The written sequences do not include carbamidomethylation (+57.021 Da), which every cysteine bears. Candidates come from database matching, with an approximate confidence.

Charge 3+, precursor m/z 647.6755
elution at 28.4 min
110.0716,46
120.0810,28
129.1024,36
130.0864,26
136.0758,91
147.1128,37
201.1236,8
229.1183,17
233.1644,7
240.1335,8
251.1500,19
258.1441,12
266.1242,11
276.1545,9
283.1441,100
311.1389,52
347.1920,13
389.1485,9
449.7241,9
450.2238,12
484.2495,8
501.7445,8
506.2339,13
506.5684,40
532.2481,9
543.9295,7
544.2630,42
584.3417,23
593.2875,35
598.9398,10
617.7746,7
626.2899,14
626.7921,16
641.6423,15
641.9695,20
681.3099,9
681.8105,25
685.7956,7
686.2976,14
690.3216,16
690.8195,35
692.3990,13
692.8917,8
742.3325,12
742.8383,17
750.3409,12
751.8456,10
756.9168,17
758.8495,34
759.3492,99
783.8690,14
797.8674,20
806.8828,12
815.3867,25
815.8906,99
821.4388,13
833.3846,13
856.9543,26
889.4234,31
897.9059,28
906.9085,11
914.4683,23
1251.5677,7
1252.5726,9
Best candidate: LDAEEVARGQGTGKPREK
How sure: probable
Other candidates: none found
Modifications: none; Elemental formula: C80H137N27O29; Share of listed intensity explained: 16%; Bonds covered: 7 of 17; Protein: NADPH:adrenodoxin oxidoreductase, mitochondrial (FDXR, P22570); Residues: 461-478; Organism: Homo sapiens
Assigned peaks: 129.1024: y1-H2O; 130.0864: y1-NH3; 147.1128: y1; 201.1236: a2; 229.1183: b2; 258.1441: y2-H2O; 276.1545: y2; 692.3990: y13^2; 756.9168: y14^2; 821.4388: y15^2; 856.9543: y16^2; 914.4683: y17^2

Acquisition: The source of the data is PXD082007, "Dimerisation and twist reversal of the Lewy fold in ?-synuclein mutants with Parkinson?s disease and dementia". Sampled organism(s): Homo sapiens. Recorded for this sample: material: brain; extract: sarkosyl-insoluble fraction; method: label-free LC-MS/MS, Q Exactive Plus. Proteins were subjected to digestion with trypsin. The fragmentation method was HCD.